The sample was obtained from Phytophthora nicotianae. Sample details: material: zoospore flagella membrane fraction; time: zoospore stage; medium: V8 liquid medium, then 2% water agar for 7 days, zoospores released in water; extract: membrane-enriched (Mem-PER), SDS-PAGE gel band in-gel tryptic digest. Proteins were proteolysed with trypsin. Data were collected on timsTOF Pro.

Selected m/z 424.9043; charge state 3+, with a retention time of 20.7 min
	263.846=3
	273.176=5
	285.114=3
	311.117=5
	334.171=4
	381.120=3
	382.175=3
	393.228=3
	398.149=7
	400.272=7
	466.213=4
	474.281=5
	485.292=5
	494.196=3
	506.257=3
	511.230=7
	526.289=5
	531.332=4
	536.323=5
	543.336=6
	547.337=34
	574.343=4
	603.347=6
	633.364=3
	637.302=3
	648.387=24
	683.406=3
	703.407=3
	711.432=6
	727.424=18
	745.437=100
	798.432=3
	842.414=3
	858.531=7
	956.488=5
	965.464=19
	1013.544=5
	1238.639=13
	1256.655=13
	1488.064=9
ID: WNNIPTFKPR
Confidence: near certain
Monoisotopic mass: 1271.6775 Da
Cleavages seen: 5 of 9
Neutral mass: 1271.691 Da
Assignments: b3-NH3 398.15 | y3 400.27 | b4-NH3 511.23 | y4 547.34 | y5 648.39 | y6-H2O 727.42 | y6 745.44 | y7 858.53